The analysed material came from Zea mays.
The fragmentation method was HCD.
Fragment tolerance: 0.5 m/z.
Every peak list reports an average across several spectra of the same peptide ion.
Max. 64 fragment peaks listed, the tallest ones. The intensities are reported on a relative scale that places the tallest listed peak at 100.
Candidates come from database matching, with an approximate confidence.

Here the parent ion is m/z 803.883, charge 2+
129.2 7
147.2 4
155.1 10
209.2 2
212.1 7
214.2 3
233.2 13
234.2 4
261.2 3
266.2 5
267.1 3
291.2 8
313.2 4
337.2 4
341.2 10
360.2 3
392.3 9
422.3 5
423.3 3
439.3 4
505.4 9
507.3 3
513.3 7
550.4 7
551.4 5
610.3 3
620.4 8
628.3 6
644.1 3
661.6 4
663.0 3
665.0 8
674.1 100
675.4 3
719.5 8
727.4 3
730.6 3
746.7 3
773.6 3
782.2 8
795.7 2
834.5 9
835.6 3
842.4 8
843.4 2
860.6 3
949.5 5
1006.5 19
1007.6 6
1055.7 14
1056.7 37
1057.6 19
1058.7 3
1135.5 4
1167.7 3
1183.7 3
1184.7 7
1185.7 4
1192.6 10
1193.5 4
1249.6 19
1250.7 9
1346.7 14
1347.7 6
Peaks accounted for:
129.2 y_1-H2O
147.2 y_1
233.2 a_2
234.2 y_2
261.2 b_2
291.2 y_3
392.3 y_4
505.4 y_5
620.4 y_6
674.1 y_14++
719.5 y_7
730.6 y_15++
834.5 y_8
835.6 y_8 13C
949.5 y_9
1006.5 y_10
1007.6 y_10 13C
1135.5 y_11
1192.6 y_12
1193.5 y_12 13C
1249.6 y_13
1250.7 y_13 13C
1346.7 y_14
1347.7 y_14 13C
Possible identities:
* FLPGGEGDDVDLTGSK 0.99
Modified residues: none | Chemical formula: C69H107N17O27 | Calculated mass: 1605.7522 Da | Matched intensity: 54% | Cleavages seen: 15 of 15 | Residues the ladder does not order: none